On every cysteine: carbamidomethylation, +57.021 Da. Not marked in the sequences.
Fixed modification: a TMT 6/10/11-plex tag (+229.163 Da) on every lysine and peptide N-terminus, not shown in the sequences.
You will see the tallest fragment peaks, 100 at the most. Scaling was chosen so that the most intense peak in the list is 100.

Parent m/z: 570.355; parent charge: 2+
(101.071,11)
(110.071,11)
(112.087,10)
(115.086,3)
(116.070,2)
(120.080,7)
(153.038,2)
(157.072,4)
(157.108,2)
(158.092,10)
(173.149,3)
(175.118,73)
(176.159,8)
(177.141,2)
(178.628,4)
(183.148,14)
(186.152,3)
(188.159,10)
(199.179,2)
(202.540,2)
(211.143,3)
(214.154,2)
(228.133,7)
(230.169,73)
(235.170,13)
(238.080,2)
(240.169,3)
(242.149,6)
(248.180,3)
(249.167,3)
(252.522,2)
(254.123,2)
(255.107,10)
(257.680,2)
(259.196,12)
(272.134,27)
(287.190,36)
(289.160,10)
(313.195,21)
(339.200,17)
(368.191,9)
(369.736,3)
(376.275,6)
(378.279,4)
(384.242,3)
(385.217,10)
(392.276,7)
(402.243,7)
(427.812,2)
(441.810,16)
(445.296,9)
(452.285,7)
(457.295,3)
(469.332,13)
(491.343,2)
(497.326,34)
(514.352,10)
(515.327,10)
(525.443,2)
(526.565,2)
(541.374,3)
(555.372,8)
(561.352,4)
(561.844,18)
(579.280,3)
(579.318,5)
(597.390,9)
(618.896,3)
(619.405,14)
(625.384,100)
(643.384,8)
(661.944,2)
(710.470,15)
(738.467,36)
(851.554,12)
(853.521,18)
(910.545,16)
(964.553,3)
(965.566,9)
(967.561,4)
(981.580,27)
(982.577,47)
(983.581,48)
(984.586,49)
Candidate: GPIQILNR
Conf.: 99%
Modifications: only the fixed ones | Chemical formula: C48[13C]4H91N14[15N]O13 | Explained intensity: 58% | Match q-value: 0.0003 | From protein: DNA-directed RNA polymerase II subunit RPB2 (Polr2b, Q8CFI7) | Protein positions: 1065-1072 | Organism: Mus musculus
Fragment ions: 625.38 (b4), 175.12 (y1), 230.17 (cleaved tag), 738.47 (b5), 287.19 (b1), 497.33 (b3), 272.13 (y2-NH3), 853.52 (y7), 561.84 (parent-NH3(2+)), 339.20 (internal PIQ), 710.47 (a5), 183.15 (internal PI-CO), 469.33 (a3), 259.20 (a1), 851.55 (b6), 101.07 (Imm-Q), 158.09 (y1-NH3), 112.09 (Imm-R-NH3), 385.22 (y3-NH3), 289.16 (y2), 515.33 (y4), 597.39 (a4), 643.38 (y5), 402.24 (y3), 228.13 (internal LN), 452.29 (internal PIQI), 242.15 (internal IQ), 561.35 (parent-H2O(2+)), 211.14 (internal PI), 384.24 (b2), 214.15 (internal IQ-CO), 157.11 (y1-H2O)

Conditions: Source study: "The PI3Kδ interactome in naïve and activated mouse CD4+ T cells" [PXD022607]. The sample derives from Mus musculus. The sample: material: CD4+ T cell blasts; extract: streptavidin affinity purification; mixed: p110δ-AviTag vs control pull-down, unstimulated vs TCR-stimulated. The digestion used trypsin. Measured on Q Exactive Plus (HCD).